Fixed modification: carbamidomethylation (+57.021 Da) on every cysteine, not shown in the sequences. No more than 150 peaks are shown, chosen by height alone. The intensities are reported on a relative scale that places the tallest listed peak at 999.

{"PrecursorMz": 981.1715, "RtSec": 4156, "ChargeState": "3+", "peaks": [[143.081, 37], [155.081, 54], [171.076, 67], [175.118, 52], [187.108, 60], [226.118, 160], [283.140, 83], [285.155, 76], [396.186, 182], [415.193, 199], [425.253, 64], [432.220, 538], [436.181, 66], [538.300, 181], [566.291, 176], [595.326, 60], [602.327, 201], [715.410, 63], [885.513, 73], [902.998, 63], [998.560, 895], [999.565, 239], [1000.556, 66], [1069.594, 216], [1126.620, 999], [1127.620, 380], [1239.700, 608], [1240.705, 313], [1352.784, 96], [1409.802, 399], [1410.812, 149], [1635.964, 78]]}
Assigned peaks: 143.081 (internal-P(ox)G-CO), 155.081 (b2+), 171.076 (internal-P(ox)G), 175.118 (y1+), 226.118 (internal-PQ), 283.140 (internal-GPQ), 396.186 (internal-P(ox)GPQ), 415.193 (y4-NH3+), 432.220 (y4+), 566.291 (internal-P(ox)GPQGL), 602.327 (y6+), 715.410 (y7+), 885.513 (y9+), 902.998 (y19++), 998.560 (y10+), 999.565 (y10+ 13C), 1069.594 (y11+), 1126.620 (y12+), 1127.620 (y12+ 13C), 1239.700 (y13+), 1240.705 (y13+ 13C), 1352.784 (y14+), 1409.802 (y15+), 1410.812 (y15+ 13C)
Suggested sequence: GPSGEAGTAGPPGTP(ox)GPQGLLGAP(ox)GILGLP(ox)GSR 30%
Measured neutral mass: 2940.493 Da

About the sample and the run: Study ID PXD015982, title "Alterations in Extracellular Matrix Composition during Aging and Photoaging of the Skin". Derived from Homo sapiens. Sample details: material: skin, inner arm (sun-protected); extract: insoluble ECM fraction (CNBr digest). Protease: trypsin. Instrument: LTQ Orbitrap Velos.